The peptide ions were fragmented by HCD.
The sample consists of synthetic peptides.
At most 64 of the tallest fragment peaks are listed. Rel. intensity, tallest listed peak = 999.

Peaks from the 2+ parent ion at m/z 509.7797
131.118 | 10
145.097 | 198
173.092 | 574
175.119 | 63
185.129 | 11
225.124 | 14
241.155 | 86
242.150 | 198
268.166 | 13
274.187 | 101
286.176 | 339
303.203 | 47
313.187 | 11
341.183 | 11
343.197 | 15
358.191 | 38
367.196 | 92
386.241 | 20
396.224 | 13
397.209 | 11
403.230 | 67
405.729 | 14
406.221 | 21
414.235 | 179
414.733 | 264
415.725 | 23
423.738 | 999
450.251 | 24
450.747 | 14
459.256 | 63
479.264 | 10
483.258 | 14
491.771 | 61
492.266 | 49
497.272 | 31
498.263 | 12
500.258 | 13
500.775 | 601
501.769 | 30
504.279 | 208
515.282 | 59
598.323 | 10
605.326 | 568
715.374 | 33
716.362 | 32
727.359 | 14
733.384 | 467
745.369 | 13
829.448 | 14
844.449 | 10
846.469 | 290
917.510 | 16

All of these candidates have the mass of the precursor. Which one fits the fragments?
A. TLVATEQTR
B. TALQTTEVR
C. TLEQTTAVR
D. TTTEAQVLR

TALQTTEVR, choice B. The b and y ion matches total 4 for A, 17 for B, 6 for C and 4 for D.

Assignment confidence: near certain, 99%
Peak assignments: 423.738 (y7(2+)), 500.775 (prec-H2O(2+)), 173.092 (b2), 605.326 (y5), 733.384 (y6), 286.176 (b3), 846.469 (y7), 414.733 (y7-H2O(2+)), 504.279 (y4), 145.097 (a2), 242.150 (int LQ), 414.235 (b4), 274.187 (y2), 367.196 (y6(2+)), 403.230 (y3), 459.256 (y8(2+)), 175.119 (y1), 515.282 (b5), 358.191 (y6-H2O(2+)), 715.374 (y6-H2O), 716.362 (y6-NH3), 497.272 (b5-H2O), 450.251 (y8-H2O(2+)), 386.241 (a4), 917.510 (y8), 343.197 (int LQT), 450.747 (y8-NH3(2+)), 829.448 (y7-NH3), 727.359 (b7-H2O), 745.369 (b7), 268.166 (b3-H2O), 396.224 (b4-H2O), 313.187 (int ALQ), 397.209 (b4-NH3), 185.129 (int AL), 844.449 (b8), 598.323 (b6-H2O)